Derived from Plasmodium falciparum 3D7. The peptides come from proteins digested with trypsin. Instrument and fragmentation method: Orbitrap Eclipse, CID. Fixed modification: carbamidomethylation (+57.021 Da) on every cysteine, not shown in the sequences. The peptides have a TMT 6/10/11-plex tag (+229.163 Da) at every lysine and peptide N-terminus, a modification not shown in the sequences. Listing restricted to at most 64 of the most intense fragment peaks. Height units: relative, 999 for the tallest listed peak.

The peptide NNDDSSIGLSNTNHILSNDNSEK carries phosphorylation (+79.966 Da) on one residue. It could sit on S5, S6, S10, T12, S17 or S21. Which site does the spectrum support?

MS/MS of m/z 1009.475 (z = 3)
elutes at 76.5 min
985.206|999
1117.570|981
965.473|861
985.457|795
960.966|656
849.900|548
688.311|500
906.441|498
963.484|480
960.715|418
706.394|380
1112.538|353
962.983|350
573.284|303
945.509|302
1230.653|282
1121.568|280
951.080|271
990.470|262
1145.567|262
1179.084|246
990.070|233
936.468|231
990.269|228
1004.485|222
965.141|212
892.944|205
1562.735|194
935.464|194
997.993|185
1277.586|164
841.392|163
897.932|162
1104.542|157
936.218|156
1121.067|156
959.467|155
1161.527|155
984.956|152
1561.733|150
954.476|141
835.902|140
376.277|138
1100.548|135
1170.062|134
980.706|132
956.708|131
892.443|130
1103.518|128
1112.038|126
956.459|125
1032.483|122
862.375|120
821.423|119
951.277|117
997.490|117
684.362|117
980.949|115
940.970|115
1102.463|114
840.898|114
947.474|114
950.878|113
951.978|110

Result: site S17, NNDDSSIGLSNTNHILS(+79.97)NDNSEK. y4+ at 706.394, y5+ at 821.423 and y6+ at 935.464 will fit S17 but will not fit S21. There is a fit between b14++ at 849.900, b15++ at 906.441 and b16++ at 962.983 and S17, and none between b14++ at 849.900, b15++ at 906.441 and b16++ at 962.983 and T12. What is seen for b14++ at 849.900, b15++ at 906.441 and b16++ at 962.983 fits S17 and does not fit S10.

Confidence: confident, 99%
Labelled peaks:
mz,ion
376.28,y1+
706.39,y4+
821.42,y5+
935.46,y6+
1102.46,y7+
840.90,y12++
1170.06,y19++
573.28,b3+
688.31,b4+
862.38,b6+
1032.48,b8+
1145.57,b9+
1561.73,b13+
849.90,b14++
906.44,b15++
962.98,b16++
1004.49,y7-H3PO4+
1117.57,y8-H3PO4+
1230.65,y9-H3PO4+
684.36,y10-H3PO4++
892.44,y14-H3PO4++
1121.07,y19-H3PO4++
841.39,b14-NH3++
954.48,b16-NH3++
997.49,b17-H3PO4++
1112.04,b19-H3PO4++
892.94,y14-H3PO4++ 13C
963.48,b16++ 13C
997.99,b17-H3PO4++ 13C
1121.57,y19-H3PO4++ 13C
1562.74,b13+ 13C